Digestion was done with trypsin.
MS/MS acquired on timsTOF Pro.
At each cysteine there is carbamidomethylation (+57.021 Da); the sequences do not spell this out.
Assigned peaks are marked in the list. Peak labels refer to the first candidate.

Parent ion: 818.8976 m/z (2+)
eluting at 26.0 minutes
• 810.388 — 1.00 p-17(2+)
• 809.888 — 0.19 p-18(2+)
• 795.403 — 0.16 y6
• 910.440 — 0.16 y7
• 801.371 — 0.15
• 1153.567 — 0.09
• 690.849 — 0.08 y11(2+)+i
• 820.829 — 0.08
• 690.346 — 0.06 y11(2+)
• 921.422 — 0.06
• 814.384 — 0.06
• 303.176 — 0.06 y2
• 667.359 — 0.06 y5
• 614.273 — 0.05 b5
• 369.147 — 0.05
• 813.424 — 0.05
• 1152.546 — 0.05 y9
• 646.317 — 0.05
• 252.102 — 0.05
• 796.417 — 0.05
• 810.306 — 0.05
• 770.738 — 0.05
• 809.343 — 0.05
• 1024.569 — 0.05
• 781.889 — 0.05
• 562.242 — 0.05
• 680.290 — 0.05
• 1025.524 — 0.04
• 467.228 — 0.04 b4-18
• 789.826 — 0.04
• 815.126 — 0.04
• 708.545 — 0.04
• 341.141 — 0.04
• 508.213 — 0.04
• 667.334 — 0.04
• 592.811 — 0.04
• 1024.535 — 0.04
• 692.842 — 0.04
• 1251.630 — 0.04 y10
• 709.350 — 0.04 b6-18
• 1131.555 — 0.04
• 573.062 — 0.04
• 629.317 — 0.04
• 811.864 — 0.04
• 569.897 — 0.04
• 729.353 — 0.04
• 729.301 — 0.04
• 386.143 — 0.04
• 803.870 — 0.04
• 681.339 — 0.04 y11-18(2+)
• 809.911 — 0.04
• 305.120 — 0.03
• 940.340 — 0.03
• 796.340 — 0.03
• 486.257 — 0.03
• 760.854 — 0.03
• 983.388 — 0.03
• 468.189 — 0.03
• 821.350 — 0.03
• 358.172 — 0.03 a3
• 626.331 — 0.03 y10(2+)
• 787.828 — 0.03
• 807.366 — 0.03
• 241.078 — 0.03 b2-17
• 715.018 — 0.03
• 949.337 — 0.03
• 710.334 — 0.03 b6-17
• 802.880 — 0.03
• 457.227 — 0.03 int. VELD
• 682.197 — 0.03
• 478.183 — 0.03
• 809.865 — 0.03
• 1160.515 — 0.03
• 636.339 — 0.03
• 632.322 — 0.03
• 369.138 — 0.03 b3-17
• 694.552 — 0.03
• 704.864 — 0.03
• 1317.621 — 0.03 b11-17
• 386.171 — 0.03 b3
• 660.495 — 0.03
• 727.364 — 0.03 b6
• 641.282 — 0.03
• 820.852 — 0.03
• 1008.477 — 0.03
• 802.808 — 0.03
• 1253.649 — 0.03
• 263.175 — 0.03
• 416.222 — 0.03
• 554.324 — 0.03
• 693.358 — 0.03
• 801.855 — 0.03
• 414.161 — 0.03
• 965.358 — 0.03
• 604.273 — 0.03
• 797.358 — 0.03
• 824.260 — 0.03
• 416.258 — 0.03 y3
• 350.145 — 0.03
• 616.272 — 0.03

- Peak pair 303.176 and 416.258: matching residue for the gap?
  Observed difference: 113.082. Matching residue: leucine or isoleucine (L/I). Residue mass: 113.084.

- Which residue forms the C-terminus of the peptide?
  That is arginine (R).

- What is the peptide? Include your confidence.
  - QEQVELDQNHLQR: 99%

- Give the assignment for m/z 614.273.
  m/z: 614.273 | Ion: b5 | Description: the first 5 residues (QEQVE), charge 1+

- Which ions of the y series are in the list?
  y2, y3, y5, y6, y7, y9, y10 and y11.